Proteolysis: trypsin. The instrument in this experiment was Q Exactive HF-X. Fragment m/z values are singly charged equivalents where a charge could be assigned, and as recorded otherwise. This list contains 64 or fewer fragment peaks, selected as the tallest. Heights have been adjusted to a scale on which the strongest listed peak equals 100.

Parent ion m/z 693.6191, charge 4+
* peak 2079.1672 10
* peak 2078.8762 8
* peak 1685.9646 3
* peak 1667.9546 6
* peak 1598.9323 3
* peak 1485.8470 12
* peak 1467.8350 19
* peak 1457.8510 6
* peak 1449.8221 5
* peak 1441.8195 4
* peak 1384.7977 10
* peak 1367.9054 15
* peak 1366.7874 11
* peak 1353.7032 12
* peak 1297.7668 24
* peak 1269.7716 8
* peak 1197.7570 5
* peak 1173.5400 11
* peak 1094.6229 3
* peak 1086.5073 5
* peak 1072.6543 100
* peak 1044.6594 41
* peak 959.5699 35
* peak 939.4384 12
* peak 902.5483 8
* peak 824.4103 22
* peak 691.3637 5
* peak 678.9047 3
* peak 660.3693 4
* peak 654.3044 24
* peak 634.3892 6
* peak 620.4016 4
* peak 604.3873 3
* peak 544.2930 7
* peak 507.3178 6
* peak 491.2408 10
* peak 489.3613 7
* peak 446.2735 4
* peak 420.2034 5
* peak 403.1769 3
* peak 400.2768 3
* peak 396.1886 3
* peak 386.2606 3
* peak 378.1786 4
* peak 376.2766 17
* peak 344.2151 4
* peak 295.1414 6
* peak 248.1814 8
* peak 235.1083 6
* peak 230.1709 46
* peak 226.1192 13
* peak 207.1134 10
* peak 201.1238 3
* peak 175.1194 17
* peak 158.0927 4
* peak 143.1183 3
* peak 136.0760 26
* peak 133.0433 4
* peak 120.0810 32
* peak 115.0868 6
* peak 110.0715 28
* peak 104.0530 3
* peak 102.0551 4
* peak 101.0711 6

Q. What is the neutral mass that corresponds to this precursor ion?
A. Mass (neutral) 2770.447 Da, computed as (m/z − 1.00728) × 4.

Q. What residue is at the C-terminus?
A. Arginine (R)

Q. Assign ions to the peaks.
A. y1 (175.1194) | y3 (420.2034) | y4 (491.2408) | y5 (654.3044) | y7 (824.4103) | y8 (939.4384) | y9 (1086.5073) | y10 (1173.5400) | b1 (344.2151) | b4 (902.5483) | b5 (959.5699) | b6 (1072.6543) | b8 (1297.7668) | b9 (1384.7977) | b10 (1485.8470) | b11 (1598.9323) | b12 (1685.9646) | y1-NH3 (158.0927) | y3-NH3 (403.1769) | b9-H2O (1366.7874) | b10-H2O (1467.8350) | b12-H2O (1667.9546) | a6 (1044.6594) | a8 (1269.7716) | a10 (1457.8510) | int IS (201.1238) | int SF-CO (207.1134) | int PQ (226.1192) | int SF (235.1083) | Imm-Q (101.0711) | Imm-M (104.0530) | Imm-F (120.0810) | Imm-Y (136.0760) | cleaved tag (230.1709)

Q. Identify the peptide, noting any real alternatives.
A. [TMT6plex]-NSNK[TMT6plex]GLPQSTISFDGIYANMR
Chance of being right: 99%

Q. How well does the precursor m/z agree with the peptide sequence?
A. Taking 693.6192 as the calculated m/z, the error equals -0.2 ppm.